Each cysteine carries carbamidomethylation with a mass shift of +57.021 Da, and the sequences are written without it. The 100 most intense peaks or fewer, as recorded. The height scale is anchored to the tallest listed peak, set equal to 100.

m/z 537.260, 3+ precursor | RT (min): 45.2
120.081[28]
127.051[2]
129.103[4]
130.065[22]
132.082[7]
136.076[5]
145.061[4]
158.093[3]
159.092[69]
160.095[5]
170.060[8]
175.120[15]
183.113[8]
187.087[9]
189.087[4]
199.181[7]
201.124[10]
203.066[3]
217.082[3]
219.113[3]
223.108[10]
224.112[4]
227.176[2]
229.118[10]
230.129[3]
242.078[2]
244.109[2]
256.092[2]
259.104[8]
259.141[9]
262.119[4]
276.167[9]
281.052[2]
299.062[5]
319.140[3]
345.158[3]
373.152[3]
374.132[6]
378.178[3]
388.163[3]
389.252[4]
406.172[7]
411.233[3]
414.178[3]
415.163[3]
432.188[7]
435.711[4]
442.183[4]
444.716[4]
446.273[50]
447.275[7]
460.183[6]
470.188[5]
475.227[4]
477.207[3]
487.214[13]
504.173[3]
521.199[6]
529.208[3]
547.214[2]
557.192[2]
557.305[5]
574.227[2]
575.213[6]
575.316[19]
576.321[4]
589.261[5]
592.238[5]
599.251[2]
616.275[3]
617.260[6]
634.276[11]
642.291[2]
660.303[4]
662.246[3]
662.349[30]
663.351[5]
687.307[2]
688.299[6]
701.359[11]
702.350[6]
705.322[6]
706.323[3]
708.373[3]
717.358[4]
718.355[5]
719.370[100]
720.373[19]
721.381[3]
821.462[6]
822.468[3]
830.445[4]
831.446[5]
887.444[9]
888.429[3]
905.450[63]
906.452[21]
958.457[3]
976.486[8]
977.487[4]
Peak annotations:
175.120  y1
276.167  y2
389.252  y3
446.273  y4
575.316  y5
662.349  y6
719.370  y7
905.450  y8
976.486  y9
229.118  b2
487.214  b5
705.322  b7
158.093  y1-NH3
259.141  y2-NH3
557.305  y5-H2O
701.359  y7-H2O
887.444  y8-H2O
888.429  y8-NH3
444.716  y8-NH3++
470.188  b5-NH3
616.275  b6-H2O
617.260  b6-NH3
687.307  b7-H2O
688.299  b7-NH3
201.124  a2
127.051  int SG-H2O
145.061  int SG
189.087  int SE-CO
203.066  int DS
217.082  int SE
219.113  int FA
244.109  int WG
259.104  int SGN
262.119  int NF
319.140  int GNF
374.132  int DSGN
406.172  int SGNF
460.183  int WGSE
120.081  F immonium
159.092  W immonium
160.095  W immonium isotope
447.275  y4 isotope
576.321  y5 isotope
663.351  y6 isotope
706.323  b7 isotope
720.373  y7 isotope
721.381  y7 2nd isotope
906.452  y8 isotope
977.487  y9 isotope
First choice: LDSGNFAWGSEGLTR
Confidence: 99%
PTMs: none | Theoretical neutral mass: 1608.7532 Da | Intensity explained: 72% | Bond coverage: 11 of 14 | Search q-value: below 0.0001 | Measured neutral mass: 1608.758 Da | Stretches of unproven order: L1-D2, S3-N5

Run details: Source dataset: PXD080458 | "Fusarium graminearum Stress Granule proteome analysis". The biological material was derived from Fusarium graminearum. Recorded for this sample: extract: stress granule-enriched fraction. The digest was prepared with trypsin. Instrument for these spectra: Q Exactive.